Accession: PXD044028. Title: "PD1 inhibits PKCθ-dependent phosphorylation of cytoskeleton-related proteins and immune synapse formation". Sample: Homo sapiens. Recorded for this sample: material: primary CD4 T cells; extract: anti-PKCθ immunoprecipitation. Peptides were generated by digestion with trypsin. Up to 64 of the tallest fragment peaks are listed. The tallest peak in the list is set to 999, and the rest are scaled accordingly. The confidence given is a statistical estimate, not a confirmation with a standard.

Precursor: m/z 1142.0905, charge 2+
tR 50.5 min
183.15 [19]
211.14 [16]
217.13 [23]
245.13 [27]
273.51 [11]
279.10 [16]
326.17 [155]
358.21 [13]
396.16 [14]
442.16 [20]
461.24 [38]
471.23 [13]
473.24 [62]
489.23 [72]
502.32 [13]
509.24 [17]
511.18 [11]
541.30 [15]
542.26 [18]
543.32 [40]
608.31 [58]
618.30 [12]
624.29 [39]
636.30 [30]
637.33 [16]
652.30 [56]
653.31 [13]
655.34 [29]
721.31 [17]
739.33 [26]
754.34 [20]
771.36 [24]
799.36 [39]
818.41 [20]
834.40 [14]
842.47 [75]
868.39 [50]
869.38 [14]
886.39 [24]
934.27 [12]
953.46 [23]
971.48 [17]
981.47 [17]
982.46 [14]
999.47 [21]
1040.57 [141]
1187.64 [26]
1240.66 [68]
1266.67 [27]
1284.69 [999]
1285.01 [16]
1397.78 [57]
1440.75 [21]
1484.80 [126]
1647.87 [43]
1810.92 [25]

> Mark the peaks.
y5: 543.32
y8: 842.47
y10: 1040.57
y11: 1187.64
y12: 1284.69
y13: 1397.78
y14: 1484.80
y15: 1647.87
y16: 1810.92
b2: 245.13
b3: 358.21
b4: 473.24
b5: 636.30
b6: 799.36
b7: 886.39
b8: 999.47
y12-H2O: 1266.67
b7-H2O: 868.39
b8-H2O: 981.47
a2: 217.13
a5: 608.31
a6: 771.36
internal PL-CO: 183.15
internal PL: 211.14
internal DY: 279.10
internal PLD: 326.17
internal DYY: 442.16
internal YSIP: 461.24
internal PLDY: 489.23
internal PLDYY: 652.30
internal PLDYYS: 739.33

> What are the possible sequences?
FPLDYYSIPFPTPTTPLTGR
Probability: 0.99

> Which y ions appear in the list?
y5, y8, y10, y11, y12, y13, y14, y15 and y16.

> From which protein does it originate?
Ubiquitin-associated protein 2-like (UBAP2L, Q14157), residues 830 to 849.